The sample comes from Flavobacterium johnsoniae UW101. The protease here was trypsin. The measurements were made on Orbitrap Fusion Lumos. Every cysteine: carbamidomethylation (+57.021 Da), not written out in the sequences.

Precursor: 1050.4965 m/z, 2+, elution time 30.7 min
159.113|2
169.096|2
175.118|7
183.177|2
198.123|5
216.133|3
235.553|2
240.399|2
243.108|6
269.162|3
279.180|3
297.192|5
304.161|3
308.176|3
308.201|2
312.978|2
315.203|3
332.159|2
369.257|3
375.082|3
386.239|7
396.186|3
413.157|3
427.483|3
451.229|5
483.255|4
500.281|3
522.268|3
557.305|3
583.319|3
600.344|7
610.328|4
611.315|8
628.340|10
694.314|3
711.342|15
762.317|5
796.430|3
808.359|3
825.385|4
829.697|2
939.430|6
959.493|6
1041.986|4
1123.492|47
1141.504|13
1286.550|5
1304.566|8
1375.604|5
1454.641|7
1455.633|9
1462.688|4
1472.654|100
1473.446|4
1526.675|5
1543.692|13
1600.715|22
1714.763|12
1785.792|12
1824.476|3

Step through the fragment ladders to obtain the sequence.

With a charge of 2+, the precursor at m/z 1050.4965 amounts to 2098.978 Da as a neutral molecule.

y series, reading in from the C-terminus, initial value water plus a proton (19.018):
y1 175.118: +156.100 = R
y2 304.161: +129.043 = E
y3 451.229: +147.068 = F
y5 711.342: +260.113 = a mass that would fit L/I + M(+15.99), or P + Y
y6 825.385: +114.043 = N
y7 939.430: +114.045 = N
y? 1141.504: +202.074 = a mass that would fit A + M, or D + S
y? 1304.566: +163.062 = Y
y? 1375.604: +71.038 = A
y? 1472.654: +97.050 = P
y? 1543.692: +71.038 = A
y? 1600.715: +57.023 = G
y? 1714.763: +114.048 = N
y? 1785.792: +71.029 = A
Between the last y ion and the whole peptide (MH+): 314.19 = a mass that would fit K + W

Stepping through the b ions from the N-terminus, beginning from a proton (1.007):
b2 216.133: +215.126 = a mass that would fit K + S
b3 315.203: +99.070 = V
b4 386.239: +71.036 = A
b5 500.281: +114.042 = N
b6 557.305: +57.024 = G
b7 628.340: +71.035 = A
b9 796.430: +168.090 = a mass that would fit A + P
b10 959.493: +163.063 = Y

Sequence with mass gaps: {215.126}VANGAPAY{202.074}NN{260.113}FER.

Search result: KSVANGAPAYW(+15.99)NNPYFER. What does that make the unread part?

Gap 215.126 -> KS (215.127)
Gap 202.074 -> W(+15.99) (202.074)
Gap 260.113 -> PY (260.116)
Whole peptide: calculated 2098.986 Da, measured 2098.978.

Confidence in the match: high
What each peak is: y11 (1472.654), y8-18 (1123.492), y13 (1600.715), y5 (711.342), y12 (1543.692), y8 (1141.504), y14 (1714.763), y15 (1785.792), b7 (628.340), y11-17 (1455.633), b7-17 (611.315), y9 (1304.566), y11-18 (1454.641), y1 (175.118), b4 (386.239), a7 (600.344), y7 (939.430), b10 (959.493), int(ANG) (243.108), y12-17 (1526.675), int(PAYW(+15.99)NN) (762.317), y3 (451.229), y9-18 (1286.550), y10 (1375.604), b2-18 (198.123), b3-18 (297.192), y6 (825.385), b7-18 (610.328), b5-17 (483.255), prec-17(2+) (1041.986), b3 (315.203), b5 (500.281), b6 (557.305), b9 (796.430), y6-17 (808.359), y5-17 (694.314), b2 (216.133), y2 (304.161), int(PAY) (332.159), int(AP) (169.096)